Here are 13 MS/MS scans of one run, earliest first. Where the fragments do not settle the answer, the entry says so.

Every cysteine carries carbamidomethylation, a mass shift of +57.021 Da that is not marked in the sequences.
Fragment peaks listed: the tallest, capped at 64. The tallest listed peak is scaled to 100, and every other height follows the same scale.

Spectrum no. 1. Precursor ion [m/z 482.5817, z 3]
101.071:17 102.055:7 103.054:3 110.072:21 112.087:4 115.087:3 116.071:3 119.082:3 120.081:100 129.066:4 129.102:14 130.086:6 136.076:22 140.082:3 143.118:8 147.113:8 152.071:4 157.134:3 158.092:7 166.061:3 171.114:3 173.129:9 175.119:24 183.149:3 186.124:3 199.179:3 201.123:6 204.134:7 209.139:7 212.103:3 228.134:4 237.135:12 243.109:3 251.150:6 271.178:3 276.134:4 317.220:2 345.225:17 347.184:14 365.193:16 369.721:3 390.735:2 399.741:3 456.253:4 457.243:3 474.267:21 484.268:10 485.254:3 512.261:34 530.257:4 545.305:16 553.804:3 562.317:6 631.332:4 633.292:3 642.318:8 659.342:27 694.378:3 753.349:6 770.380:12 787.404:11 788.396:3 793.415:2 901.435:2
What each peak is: immonium Q 101.071, immonium E 102.055, immonium H 110.072, immonium R-NH3 112.087, immonium F 120.081, int GL-CO 143.118, y1-NH3 158.092, int GL 171.114, y1 175.119, a2 209.139, int VQ 228.134, b2 237.135, int QN 243.109, y2-NH3 271.178, int QF 276.134, y3 345.225, b3-H2O 347.184, b3 365.193, y4-H2O 456.253, y4-NH3 457.243, y4 474.267, a4 484.268, b4 512.261, y5 545.305, a5 631.332, y6-NH3 642.318, b5 659.342, y7-NH3 770.380, b7 901.435
Candidate: HVQFFQNAEGLR (confidence 0.99)
Modified residues: none
Mass error: +1.5 ppm
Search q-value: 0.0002
Observed mass: 1444.723 Da

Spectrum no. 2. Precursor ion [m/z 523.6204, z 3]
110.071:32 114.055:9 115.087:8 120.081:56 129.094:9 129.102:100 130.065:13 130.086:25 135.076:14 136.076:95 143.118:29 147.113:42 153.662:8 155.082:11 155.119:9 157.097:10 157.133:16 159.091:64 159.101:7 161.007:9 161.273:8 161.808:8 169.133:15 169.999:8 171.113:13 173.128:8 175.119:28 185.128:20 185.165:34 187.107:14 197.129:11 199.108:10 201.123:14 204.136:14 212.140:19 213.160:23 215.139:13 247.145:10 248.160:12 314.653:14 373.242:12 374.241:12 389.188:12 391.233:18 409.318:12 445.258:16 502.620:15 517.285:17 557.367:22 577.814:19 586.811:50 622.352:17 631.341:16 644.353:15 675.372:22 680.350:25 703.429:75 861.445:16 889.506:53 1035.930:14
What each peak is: immonium F 120.081, y1-H2O 129.102, y1-NH3 130.086, immonium Y 136.076, y1 147.113, immonium W 159.091, b2-CH4SO 212.140, int M[Oxidation]QL 389.188, y3 391.233, y7^2 445.258, b4 517.285, b5 680.350, y6 703.429, y7 889.506
Candidate: KM[Oxidation]QLYWGVRPFK (confidence 0.90)
Modified residues: oxidation on M2
Mass error: +3.8 ppm
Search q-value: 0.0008
Observed mass: 1567.839 Da

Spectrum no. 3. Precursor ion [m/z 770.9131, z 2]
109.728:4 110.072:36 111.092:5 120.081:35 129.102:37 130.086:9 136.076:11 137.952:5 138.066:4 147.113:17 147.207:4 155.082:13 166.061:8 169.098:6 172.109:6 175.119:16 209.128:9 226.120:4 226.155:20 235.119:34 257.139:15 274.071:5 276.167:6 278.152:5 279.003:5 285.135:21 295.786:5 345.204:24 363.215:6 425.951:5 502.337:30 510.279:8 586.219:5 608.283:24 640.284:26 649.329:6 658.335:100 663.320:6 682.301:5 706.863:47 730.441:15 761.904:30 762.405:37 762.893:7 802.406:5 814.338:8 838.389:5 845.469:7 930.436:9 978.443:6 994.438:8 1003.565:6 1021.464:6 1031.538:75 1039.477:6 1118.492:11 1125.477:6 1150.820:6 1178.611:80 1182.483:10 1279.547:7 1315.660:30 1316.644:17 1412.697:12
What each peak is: immonium H 110.072, immonium F 120.081, y1 175.119, b2-NH3 209.128, b2 226.155, int PH 235.119, int HF-CO 257.139, y2 276.167, int HF 285.135, b3-H2O 345.204, b3 363.215, y4 502.337, b4 510.279, y11-H2O^2 649.329, y11^2 658.335, y12^2 706.863, y6 730.441, precursor-H2O^2 761.904, precursor-NH3^2 762.405, y7 845.469, b9-H2O 1021.464, y9 1031.538, b9 1039.477, y10 1178.611, y11 1315.660, y12 1412.697
Candidate: KPHFGEDLDLITR (confidence 0.99)
Modified residues: none
Mass error: +4.6 ppm
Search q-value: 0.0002
Observed mass: 1539.812 Da

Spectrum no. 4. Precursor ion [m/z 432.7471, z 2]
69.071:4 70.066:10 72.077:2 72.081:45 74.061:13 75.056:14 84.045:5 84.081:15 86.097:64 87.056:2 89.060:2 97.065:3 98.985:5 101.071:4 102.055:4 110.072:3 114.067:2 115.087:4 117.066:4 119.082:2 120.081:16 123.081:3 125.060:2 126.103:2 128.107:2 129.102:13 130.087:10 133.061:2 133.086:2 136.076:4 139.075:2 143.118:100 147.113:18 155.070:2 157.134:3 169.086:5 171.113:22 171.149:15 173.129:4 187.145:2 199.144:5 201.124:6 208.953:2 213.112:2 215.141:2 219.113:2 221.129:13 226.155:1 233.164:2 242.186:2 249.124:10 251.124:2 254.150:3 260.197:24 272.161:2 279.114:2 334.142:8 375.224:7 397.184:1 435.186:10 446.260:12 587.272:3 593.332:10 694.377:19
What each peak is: immonium T 74.061, immonium K-NH3 84.081, immonium L/I 86.097, immonium F 120.081, y1-H2O 129.102, y1-NH3 130.087, a2 143.118, y1 147.113, b2 171.113, int IT-CO 187.145, int IT 215.141, int FA 219.113, int TF-CO 221.129, y2-H2O 242.186, int TF 249.124, b3-H2O 254.150, y2 260.197, b3 272.161, int FAD 334.142, y3 375.224, int TFAD 435.186, y4 446.260, y5 593.332, y6 694.377
Candidate: GITFADLK (confidence 0.99)
Modified residues: none
Mass error: +5.1 ppm
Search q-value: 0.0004
Observed mass: 863.480 Da

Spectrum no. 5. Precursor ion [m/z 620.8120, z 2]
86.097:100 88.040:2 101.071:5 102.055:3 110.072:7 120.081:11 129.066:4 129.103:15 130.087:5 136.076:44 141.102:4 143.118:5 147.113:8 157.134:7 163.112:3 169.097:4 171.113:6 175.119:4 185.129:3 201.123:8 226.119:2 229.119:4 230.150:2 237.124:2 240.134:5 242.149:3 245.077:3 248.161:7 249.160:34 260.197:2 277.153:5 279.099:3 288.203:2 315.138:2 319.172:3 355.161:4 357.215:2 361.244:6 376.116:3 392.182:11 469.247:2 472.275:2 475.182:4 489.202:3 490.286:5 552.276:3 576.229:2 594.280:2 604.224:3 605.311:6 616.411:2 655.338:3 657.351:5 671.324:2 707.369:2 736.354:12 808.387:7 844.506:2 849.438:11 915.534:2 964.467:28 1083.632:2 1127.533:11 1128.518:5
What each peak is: immonium L/I 86.097, immonium D 88.040, immonium E 102.055, y1-H2O 129.103, y1-NH3 130.087, immonium Y 136.076, y1 147.113, int DI-CO 201.123, int DI 229.119, y2-H2O 230.150, int DE 245.077, y2 248.161, a2 249.160, b2 277.153, int YD 279.099, y3 361.244, int MDE 376.116, b3 392.182, y4-H2O 472.275, int DIMD 475.182, int IMDE 489.202, y4 490.286, y5 605.311, y6 736.354, y7 849.438, y8 964.467, y9 1127.533
Candidate: IYDIMDELTK (confidence 0.99)
Modified residues: none
Mass error: +3.0 ppm
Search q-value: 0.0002
Observed mass: 1239.609 Da

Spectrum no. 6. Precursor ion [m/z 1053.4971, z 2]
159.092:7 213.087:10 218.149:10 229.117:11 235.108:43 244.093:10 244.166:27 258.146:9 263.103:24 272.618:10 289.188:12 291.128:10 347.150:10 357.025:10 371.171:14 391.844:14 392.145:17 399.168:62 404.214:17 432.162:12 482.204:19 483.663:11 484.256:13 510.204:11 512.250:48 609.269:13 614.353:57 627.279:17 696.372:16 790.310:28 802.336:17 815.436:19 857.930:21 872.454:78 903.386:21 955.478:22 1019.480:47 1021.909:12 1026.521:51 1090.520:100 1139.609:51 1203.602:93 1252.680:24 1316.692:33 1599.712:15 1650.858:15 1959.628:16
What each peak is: immonium W 159.092, int PD 213.087, y2 218.149, int ID 229.117, a2 235.108, b2 263.103, y3 289.188, b3 392.145, int PDW 399.168, y4 404.214, int PDWI 512.250, y6 614.353, int PDWIIA 696.372, b6 790.310, y9 815.436, y17^2 857.930, y10 872.454, b7 903.386, y11 1019.480, y12-CH4SO 1026.521, y12 1090.520, y13-CH4SO 1139.609, y13 1203.602, y14 1316.692, y17-CH4SO 1650.858
Candidate: DFEPDWIIAM[Oxidation]GGGSPIDAAK (confidence 0.99)
Modified residues: oxidation on M10
Mass error: +1.0 ppm
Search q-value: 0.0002
Observed mass: 2104.980 Da

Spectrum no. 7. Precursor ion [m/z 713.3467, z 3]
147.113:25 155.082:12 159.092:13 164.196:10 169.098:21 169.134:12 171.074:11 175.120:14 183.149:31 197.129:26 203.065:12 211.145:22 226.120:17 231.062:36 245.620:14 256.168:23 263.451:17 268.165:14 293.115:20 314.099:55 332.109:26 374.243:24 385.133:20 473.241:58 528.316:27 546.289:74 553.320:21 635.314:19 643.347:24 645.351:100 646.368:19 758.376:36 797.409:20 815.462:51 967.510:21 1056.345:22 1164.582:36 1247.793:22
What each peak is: y1 147.113, int AP 169.098, int PI-CO 183.149, a2 203.065, int PI 211.145, b2 231.062, b3-H2O 314.099, b3 332.109, y3 374.243, b4-H2O 385.133, int PIFD 473.241, y5 546.289, int PIFDVA 643.347, y6 645.351, y8 815.462, y11 1164.582
Candidate: DDTAPIFDVADYGIVGDLNK (confidence 0.90)
Modified residues: none
Mass error: -1.5 ppm
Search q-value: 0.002
Observed mass: 2137.018 Da

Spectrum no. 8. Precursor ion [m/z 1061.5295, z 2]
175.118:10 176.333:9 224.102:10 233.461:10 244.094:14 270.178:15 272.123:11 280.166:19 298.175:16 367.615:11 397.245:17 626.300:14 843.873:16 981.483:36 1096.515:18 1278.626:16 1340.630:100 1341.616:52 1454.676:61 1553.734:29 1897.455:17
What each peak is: y1 175.118, b3 272.123, int PSI-H2O 280.166, int PSI 298.175, int VPSI 397.245, y9 981.483, y10 1096.515, y12 1340.630, y13 1454.676, y14 1553.734
Candidate: DGVPSIVNPFDGYALEMAAR (confidence 0.90)
Modified residues: none
Mass error: +11.5 ppm
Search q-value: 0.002
Observed mass: 2121.044 Da

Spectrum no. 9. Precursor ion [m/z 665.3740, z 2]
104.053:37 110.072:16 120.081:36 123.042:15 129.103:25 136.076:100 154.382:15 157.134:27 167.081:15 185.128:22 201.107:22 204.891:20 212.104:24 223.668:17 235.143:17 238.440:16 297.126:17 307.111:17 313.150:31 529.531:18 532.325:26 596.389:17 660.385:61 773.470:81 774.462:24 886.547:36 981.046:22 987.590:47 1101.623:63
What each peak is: immonium M 104.053, a2 201.107, int PNT 313.150, y4 532.325, y5 660.385, y6 773.470, y7 886.547, y8 987.590, y9 1101.623
Candidate: MPNTLIQMLLR (confidence 0.99)
Modified residues: none
Mass error: +2.0 ppm
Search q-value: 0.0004
Observed mass: 1328.733 Da

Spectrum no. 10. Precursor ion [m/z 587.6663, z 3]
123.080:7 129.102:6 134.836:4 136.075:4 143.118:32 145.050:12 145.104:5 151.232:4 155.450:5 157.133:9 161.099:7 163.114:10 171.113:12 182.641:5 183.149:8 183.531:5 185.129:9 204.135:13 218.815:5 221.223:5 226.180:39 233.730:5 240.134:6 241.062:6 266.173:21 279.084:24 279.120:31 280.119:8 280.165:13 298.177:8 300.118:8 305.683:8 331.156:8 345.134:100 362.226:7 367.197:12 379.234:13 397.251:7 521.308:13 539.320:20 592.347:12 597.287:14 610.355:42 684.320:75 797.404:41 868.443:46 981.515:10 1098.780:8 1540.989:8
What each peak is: y1-H2O 129.102, immonium Y 136.075, a2 143.118, b2 171.113, y2 204.135, int PLS-H2O 280.165, int PLS 298.177, y3 367.197, int PLSVAA 539.320, y5 597.287, y6 684.320, y7 797.404, y8 868.443
Candidate: GIPLSVAAAIAISETYGK (confidence 0.80); else GIPLSAVAAIAISETYGK (confidence 0.10)
Two adjacent residues could be the other way round.
Observed mass: 1759.977 Da

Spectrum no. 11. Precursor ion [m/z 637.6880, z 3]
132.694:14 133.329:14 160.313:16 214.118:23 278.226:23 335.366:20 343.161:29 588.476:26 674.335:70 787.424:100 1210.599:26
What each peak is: b3 214.118, int GGLD 343.161, y6 674.335, y7 787.424
Candidate: VGGLDIGGIAGTILGAAYHR (confidence 0.60)
Observed mass: 1910.042 Da

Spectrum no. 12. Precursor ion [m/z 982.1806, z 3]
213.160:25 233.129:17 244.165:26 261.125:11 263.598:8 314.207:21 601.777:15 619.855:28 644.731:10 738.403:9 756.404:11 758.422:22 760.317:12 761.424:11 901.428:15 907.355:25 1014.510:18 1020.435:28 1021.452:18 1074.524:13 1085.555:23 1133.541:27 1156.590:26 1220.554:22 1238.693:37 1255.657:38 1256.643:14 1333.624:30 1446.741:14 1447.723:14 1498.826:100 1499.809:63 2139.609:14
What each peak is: b2 213.160, int M[Oxidation]I-CO 233.129, y2 244.165, int M[Oxidation]I 261.125, b3 314.207, y12^2 619.855, b7 738.403, b11 1220.554, y12 1238.693, b12 1333.624, b13 1446.741, y14 1498.826
Candidate: VITPPETTM[Oxidation]SM[Oxidation]IIPYPTLEEAIAAVPK (confidence 0.90)
Modified residues: oxidation on M9 and oxidation on M11
Mass error: -0.9 ppm
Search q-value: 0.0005
Observed mass: 2943.520 Da

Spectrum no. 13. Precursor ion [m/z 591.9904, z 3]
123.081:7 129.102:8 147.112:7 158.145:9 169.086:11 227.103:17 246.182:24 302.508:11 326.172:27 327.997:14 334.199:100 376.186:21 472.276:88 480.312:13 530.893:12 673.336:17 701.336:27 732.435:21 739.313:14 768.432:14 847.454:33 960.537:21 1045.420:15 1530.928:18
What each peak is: y1-H2O 129.102, y1 147.112, int PE 227.103, y2 246.182, int PEV 326.172, int IDF 376.186, y4 472.276, a7 673.336, b7 701.336, y6 732.435, y7 847.454, y8 960.537
Candidate: LCGIGEALIDFIPEVK (confidence 0.90)
Modified residues: only the fixed ones
Mass error: +6.3 ppm
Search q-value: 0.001
Observed mass: 1772.949 Da

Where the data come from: Species in the dataset: Anaerostipes caccae and Pseudoramibacter alactolyticus. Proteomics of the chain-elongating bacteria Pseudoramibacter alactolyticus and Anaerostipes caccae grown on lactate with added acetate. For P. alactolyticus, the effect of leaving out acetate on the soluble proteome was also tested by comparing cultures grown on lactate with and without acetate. Conditions of this sample: material: cells; time: mid-exponential phase. Enzymatic digestion was performed using trypsin. Spectra were acquired by HCD fragmentation; the instrument was Q Exactive.